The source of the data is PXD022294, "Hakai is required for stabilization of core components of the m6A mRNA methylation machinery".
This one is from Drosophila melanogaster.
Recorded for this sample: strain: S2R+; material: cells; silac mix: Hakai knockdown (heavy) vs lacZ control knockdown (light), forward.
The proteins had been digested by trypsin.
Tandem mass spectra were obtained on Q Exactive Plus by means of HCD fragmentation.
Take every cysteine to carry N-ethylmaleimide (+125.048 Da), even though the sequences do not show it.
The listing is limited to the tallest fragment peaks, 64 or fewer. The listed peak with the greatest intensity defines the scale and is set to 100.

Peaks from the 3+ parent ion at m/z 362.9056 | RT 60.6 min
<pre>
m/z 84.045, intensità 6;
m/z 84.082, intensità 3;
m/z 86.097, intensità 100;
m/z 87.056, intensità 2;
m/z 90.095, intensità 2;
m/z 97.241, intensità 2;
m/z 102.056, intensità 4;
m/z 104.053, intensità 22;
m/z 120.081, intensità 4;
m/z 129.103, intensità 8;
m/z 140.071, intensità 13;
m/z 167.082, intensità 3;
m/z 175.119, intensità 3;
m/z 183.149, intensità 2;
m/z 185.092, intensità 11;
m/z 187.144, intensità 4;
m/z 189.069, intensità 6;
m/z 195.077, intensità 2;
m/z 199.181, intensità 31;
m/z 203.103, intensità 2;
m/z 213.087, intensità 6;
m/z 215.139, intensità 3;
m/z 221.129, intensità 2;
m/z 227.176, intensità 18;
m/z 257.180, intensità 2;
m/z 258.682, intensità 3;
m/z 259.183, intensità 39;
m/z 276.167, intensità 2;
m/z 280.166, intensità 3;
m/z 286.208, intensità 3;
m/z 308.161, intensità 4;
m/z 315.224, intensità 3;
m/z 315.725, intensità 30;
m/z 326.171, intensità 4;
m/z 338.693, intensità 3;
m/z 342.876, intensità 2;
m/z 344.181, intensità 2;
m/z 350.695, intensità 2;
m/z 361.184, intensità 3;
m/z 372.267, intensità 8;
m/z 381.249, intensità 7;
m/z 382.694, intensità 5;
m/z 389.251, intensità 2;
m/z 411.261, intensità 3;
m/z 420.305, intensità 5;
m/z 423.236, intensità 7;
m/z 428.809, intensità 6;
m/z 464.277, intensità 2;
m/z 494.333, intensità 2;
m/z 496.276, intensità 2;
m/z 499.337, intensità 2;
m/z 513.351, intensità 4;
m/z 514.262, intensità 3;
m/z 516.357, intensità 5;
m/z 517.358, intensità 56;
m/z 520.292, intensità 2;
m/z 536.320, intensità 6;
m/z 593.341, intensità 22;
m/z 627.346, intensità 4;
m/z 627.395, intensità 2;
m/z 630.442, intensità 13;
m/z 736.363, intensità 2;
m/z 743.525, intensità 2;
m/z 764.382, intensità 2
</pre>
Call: unidentified